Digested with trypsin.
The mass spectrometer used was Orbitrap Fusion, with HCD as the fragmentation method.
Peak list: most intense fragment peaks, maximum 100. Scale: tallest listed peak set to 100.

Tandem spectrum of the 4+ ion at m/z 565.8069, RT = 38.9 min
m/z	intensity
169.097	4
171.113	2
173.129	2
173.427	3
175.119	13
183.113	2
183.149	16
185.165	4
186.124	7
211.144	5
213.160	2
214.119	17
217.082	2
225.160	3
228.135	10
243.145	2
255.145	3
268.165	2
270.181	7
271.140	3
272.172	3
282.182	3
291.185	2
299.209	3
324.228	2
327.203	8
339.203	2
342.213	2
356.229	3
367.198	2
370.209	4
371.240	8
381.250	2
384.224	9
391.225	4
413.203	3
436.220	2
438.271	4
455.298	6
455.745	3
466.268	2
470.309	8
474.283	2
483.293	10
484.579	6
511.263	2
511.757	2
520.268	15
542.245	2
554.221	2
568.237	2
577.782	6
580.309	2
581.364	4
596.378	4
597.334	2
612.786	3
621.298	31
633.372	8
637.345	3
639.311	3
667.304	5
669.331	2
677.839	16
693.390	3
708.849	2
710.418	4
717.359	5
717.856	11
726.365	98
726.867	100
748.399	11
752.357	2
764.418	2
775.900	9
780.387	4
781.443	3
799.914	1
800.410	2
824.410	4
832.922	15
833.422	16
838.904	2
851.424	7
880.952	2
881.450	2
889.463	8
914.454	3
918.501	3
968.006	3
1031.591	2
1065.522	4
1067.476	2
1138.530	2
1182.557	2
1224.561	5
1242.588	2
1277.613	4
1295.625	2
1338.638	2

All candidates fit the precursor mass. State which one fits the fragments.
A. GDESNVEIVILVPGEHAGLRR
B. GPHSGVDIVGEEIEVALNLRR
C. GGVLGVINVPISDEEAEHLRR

GGVLGVINVPISDEEAEHLRR (C). Matched b and y ions: 1 for A, 1 for B and 21 for C.

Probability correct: 0.99
Fragment assignments: int(LG) 171.11 | y1 175.12 | int(PI-CO) 183.15 | int(VL-CO) 185.17 | a3 186.12 | int(PI) 211.14 | int(VL) 213.16 | b3 214.12 | int(IN) 228.14 | int(GVL) 270.18 | y4 2+ 291.19 | a4 299.21 | b4 327.20 | a5 356.23 | b5 384.22 | y6 2+ 391.23 | int(PISD) 413.20 | a6 455.30 | y7 2+ 455.75 | b6 483.29 | y12 3+ 484.58 | y8-H2O 2+ 511.26 | y8-NH3 2+ 511.76 | y8 2+ 520.27 | int(PISDE) 542.25 | y9 2+ 577.78 | y4 581.36 | b7 596.38 | y10-NH3 2+ 612.79 | y10 2+ 621.30 | y11-NH3 2+ 669.33 | y11 2+ 677.84 | b8-NH3 693.39 | b8 710.42 | y12-H2O 2+ 717.36 | y12-NH3 2+ 717.86 | y12 2+ 726.37 | y12 2+ M+1 726.87 | y6-NH3 764.42 | y13 2+ 775.90 | y6 781.44 | y14-NH3 2+ 824.41 | y14 2+ 832.92 | y14 2+ M+1 833.42 | y15-NH3 2+ 880.95 | y15-NH3 2+ M+1 881.45 | y15 2+ 889.46 | y10-NH3 1224.56